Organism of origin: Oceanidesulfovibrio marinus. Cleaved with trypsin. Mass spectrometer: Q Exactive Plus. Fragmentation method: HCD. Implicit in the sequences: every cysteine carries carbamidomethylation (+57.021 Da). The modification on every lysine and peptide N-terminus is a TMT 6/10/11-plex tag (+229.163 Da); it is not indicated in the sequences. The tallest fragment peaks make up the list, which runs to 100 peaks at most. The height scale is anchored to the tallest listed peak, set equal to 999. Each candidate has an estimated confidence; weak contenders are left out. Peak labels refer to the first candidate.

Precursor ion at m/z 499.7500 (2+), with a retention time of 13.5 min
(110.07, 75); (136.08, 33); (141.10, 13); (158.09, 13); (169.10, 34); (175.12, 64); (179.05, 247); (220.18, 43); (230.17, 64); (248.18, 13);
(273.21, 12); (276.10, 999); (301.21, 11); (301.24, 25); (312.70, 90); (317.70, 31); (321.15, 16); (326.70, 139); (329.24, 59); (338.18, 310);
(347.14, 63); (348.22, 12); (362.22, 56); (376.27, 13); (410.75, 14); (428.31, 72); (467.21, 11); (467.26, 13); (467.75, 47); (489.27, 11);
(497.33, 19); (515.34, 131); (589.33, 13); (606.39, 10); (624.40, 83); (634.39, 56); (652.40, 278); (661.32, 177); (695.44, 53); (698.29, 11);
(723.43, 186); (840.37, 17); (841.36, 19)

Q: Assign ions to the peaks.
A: {"y(1) +R": 175.12, "y(2) +Y": 338.18, "y(6)": 698.29, "b(1) +A": 301.21, "b(3) +GM": 489.27, "b(5) +GD": 661.32, "y(1)-NH3": 158.09, "y(2)-NH3": 321.15, "a(1)": 273.21, "imm(Y)": 136.08, "intact tag": 230.17}

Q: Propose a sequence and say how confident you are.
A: AGMGDYR
Certainty: confident
Other possibilities: none found

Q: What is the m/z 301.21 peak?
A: That peak, m/z 301.21, is b(1): the first residue (A), charge 1+.

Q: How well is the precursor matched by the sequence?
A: 0.0 ppm, based on a calculated m/z of 499.7500.

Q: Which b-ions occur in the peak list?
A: b1, b3 and b5.